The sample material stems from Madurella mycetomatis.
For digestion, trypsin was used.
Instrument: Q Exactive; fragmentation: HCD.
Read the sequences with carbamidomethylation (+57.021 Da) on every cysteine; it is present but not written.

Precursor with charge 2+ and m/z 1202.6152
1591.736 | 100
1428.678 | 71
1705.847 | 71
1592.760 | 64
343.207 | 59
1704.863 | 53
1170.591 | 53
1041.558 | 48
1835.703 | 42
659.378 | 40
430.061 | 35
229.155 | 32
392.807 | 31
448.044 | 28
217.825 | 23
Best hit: LSTGELVLYEEEVEVLEEPAR (probable)
Formula: C106H170N24O39 | Calculated mass: 2403.2057 Da | Share of listed intensity explained: 44% | Bond coverage: 5 of 20
Interpreted peaks: 343.207 y3 | 1041.558 y9 | 1170.591 y10 | 1428.678 y12 | 1591.736 y13